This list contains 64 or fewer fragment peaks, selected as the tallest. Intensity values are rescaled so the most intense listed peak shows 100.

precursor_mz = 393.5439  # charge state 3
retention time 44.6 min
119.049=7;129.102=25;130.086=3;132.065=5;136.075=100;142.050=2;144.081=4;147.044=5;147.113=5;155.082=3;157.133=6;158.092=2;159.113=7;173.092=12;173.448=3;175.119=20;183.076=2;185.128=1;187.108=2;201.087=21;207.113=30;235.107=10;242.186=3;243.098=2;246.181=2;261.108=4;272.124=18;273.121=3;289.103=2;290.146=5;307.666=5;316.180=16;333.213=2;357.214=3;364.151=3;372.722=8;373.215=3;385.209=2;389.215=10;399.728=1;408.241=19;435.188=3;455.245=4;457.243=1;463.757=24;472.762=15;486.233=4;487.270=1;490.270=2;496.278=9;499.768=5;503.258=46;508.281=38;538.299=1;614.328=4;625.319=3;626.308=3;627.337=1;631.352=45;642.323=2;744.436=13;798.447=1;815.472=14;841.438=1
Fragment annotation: 136.075 imm Y, 157.133 internal-AI-CO, 158.092 y1-NH3, 173.092 internal-AE-CO, 175.119 y1, 183.076 internal-AE-H2O, 185.128 internal-AI, 201.087 internal-AE, 207.113 a2, 235.107 b2, 242.186 internal-IK, 272.124 internal-AEA, 273.121 y2-NH3, 290.146 y2, 307.666 y5-NH3^2+, 316.180 y5^2+, 364.151 b3, 372.722 y6^2+, 385.209 internal-AEAI, 389.215 y3, 399.728 y7-NH3^2+, 408.241 y7^2+, 435.188 b4, 457.243 internal-KNVD, 463.757 y8-H2O^2+, 472.762 y8^2+, 486.233 y4-NH3, 499.768 y9-NH3^2+, 503.258 y4, 508.281 y9^2+, 614.328 y5-NH3, 631.352 y5, 744.436 y6, 798.447 y7-NH3, 815.472 y7
Possible peptides: {"YAEAIKNVDR": "99%"}
Molecular formula: C51H83N15O17; Monoisotopic mass: 1177.6091 Da; Mass error: +0.6 ppm; Intensity explained: 81%; Bond coverage: 9 of 9; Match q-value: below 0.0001; Source protein: Large ribosomal subunit protein uL1 (rplA, A0ABV1D9S0); Species: Enterocloster hominis; Observed mass: 1177.610 Da

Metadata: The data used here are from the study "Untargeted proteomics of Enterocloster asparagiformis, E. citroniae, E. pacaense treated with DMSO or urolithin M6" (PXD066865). Study of urolithin metabolism by gut Enterocloster species. Cultures of E. asparagiformis, E. citroniae and E. pacaense were treated with urolithin M6 or DMSO vehicle, and untargeted proteomics was used to find proteins induced by the urolithin, leading to a 10-hydroxy urolithin dehydroxylase operon (uxd). The sample: material: cell lysate; treatment: vehicle (DMSO); time: 4 h. Protein cleavage by trypsin. Mass spectrometer: Orbitrap Fusion.